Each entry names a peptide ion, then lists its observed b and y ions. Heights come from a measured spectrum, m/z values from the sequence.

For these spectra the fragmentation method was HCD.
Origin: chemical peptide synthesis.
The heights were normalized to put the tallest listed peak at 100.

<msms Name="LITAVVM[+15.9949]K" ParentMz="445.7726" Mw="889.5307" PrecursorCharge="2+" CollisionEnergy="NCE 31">
<mz>147.113 227.175 246.646 294.148 328.223 332.689 393.217 492.285 563.322 664.370 777.454</mz>
<relInt>14 31 2 46 4 2 33 21 20 100 9</relInt>
<annotation>"y1" "b2" "y4++" "y2" "b3" "y6++" "y3" "y4" "y5" "y6" "y7"</annotation>
</msms>

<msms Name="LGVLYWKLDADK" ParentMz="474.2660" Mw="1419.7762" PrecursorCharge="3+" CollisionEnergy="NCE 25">
<mz>147.113 171.113 262.140 270.181 333.177 345.195 383.265 438.235 448.204 519.766 546.329 561.288 576.308 625.843 637.843 654.353 689.383 732.408 860.503 875.462 1038.526 1151.609</mz>
<relInt>3 7 1 11 5 1 1 4 3 20 1 7 33 22 1 100 7 1 1 11 8 2</relInt>
<annotation>"y1" "b2" "y2" "b3" "y3" "y6++" "b4" "y7++" "y4" "y8++" "b5" "y5" "y9++" "y10++" "b11++" "y11++" "y6" "b6" "b7" "y7" "y8" "y9"</annotation>
</msms>

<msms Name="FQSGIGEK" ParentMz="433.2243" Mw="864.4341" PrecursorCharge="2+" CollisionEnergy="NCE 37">
<mz>147.113 276.134 276.155 333.177 363.166 446.261 503.282 590.314 718.373</mz>
<relInt>46 9 11 100 2 21 25 81 7</relInt>
<annotation>"y1" "b2" "y2" "y3" "b3" "y4" "y5" "y6" "y7"</annotation>
</msms>

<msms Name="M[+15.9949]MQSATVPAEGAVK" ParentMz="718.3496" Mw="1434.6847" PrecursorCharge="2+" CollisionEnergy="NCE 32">
<mz>147.113 246.181 279.083 374.240 407.142 494.174 503.282 565.211 574.320 671.372 765.327 770.441 871.488 942.525 1029.557 1157.616</mz>
<relInt>6 4 30 15 10 4 8 2 3 100 1 15 27 24 25 14</relInt>
<annotation>"y1" "y2" "b2" "y4" "b3" "b4" "y5" "b5" "y6" "y7" "b7" "y8" "y9" "y10" "y11" "y12"</annotation>
</msms>

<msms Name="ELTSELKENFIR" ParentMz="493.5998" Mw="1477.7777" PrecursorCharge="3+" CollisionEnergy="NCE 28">
<mz>175.119 218.139 243.134 288.203 344.182 401.221 403.730 431.214 435.271 460.272 524.793 549.314 568.309 618.833 675.375 678.357 806.452 919.536 1048.579</mz>
<relInt>5 1 6 6 1 4 16 2 7 38 26 10 94 100 5 20 10 4 1</relInt>
<annotation>"y1" "y3++" "b2" "y2" "b3" "b7++" "y6++" "b4" "y3" "y7++" "y8++" "y4" "y9++" "y10++" "y11++" "y5" "y6" "y7" "y8"</annotation>
</msms>

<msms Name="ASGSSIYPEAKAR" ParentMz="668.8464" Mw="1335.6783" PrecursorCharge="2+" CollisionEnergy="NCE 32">
<mz>159.076 175.119 216.098 246.156 303.130 336.195 374.251 390.162 417.727 445.288 474.269 503.246 517.785 561.301 574.331 589.812 633.328 666.309 671.383 834.447 947.531 1034.563 1121.595 1162.574 1178.616</mz>
<relInt>6 4 2 3 5 5 2 4 6 8 1 3 3 4 4 6 7 1 100 75 18 16 3 1 6</relInt>
<annotation>"b2" "y1" "b3" "y2" "b4" "y6++" "y3" "b5" "y7++" "y4" "y8++" "b6" "y9++" "y10++" "y5" "y11++" "y12++" "b7" "y6" "y7" "y8" "y9" "y10" "b12" "y11"</annotation>
</msms>

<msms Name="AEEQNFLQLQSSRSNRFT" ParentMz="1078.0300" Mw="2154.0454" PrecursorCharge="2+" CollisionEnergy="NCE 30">
<mz>201.087 330.130 423.235 458.188 537.278 572.231 624.310 662.342 718.884 719.299 792.418 832.384 849.440 913.469 944.967 954.475 960.442 977.990 1018.501 1042.511 1073.526 1082.534</mz>
<relInt>22 16 10 12 10 17 26 7 11 25 15 20 9 71 72 16 12 100 31 8 9 10</relInt>
<annotation>"b2" "b3" "y3" "b4" "y4" "b5" "y5" "y11++" "y12++" "b6" "y13++" "b7" "y14++" "y15++" "b16++" "y8" "b8" "y16++" "b17++" "y17++" "b9" "y9"</annotation>
</msms>

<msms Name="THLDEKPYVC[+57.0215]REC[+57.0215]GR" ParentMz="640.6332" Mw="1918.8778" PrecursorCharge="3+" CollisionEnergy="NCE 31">
<mz>175.119 232.140 239.114 352.198 392.171 419.176 467.225 468.711 521.214 596.267 598.769 662.816 724.362 727.337 764.864 784.851 841.393 909.922 1196.530</mz>
<relInt>2 1 49 12 2 1 3 1 1 3 15 16 1 27 1 49 100 1 1</relInt>
<annotation>"y1" "y2" "b2" "b3" "y3" "y6++" "b4" "y7++" "y4" "b5" "y9++" "y10++" "b6" "y11++" "b12++" "y12++" "y13++" "y14++" "y9"</annotation>
</msms>

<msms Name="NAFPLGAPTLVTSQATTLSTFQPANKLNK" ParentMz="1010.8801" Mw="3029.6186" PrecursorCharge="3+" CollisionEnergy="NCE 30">
<mz>147.113 186.087 333.156 502.335 784.468 912.526 975.518 1059.595 1180.645 1244.674 1247.674 1301.216 1349.742 1360.758 1562.854 1633.891</mz>
<relInt>11 35 85 6 57 7 20 8 100 23 30 8 61 9 8 8</relInt>
<annotation>"y1" "b2" "b3" "y4" "y7" "y8" "y18++" "y9" "y22++" "y24++" "y11" "y25++" "y26++" "y12" "y14" "y15"</annotation>
</msms>

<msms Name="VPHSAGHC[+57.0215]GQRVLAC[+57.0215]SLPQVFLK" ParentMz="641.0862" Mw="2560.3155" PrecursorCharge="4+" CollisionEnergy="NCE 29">
<mz>147.113 197.128 260.197 334.187 366.226 407.265 423.687 506.334 544.261 549.278 573.272 686.337 700.354 731.445 735.873 789.072 815.888 821.423 844.529 859.404 915.946 931.561 938.500</mz>
<relInt>16 9 6 4 40 7 3 9 12 3 12 11 6 100 5 18 9 10 5 19 9 6 10</relInt>
<annotation>"y1" "b2" "y2" "b3" "y6++" "y3" "b8++" "y4" "b15+++" "b6" "b16+++" "b7" "b13++" "y6" "b14++" "y21+++" "b15++" "y22+++" "y7" "b16++" "b17++" "y8" "y16++"</annotation>
</msms>

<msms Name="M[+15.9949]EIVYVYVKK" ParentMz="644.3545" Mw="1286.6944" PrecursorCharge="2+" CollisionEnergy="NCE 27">
<mz>147.113 275.208 277.085 374.276 390.169 449.773 489.238 506.315 537.340 570.837 636.408 652.301 751.370 799.471 898.540 914.433 1011.624 1013.501 1140.666</mz>
<relInt>11 22 68 10 86 2 18 6 23 1 18 7 8 69 100 6 58 4 10</relInt>
<annotation>"y1" "y2" "b2" "y3" "b3" "y7++" "b4" "y8++" "y4" "y9++" "y5" "b5" "b6" "y6" "y7" "b7" "y8" "b8" "y9"</annotation>
</msms>

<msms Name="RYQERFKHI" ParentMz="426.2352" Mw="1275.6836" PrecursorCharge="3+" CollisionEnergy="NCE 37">
<mz>132.102 269.161 320.172 367.191 440.725 448.230 504.772 577.273 880.442</mz>
<relInt>28 27 21 30 29 14 100 34 22</relInt>
<annotation>"y1" "y2" "b2" "b5++" "b6++" "b3" "b7++" "b4" "b6"</annotation>
</msms>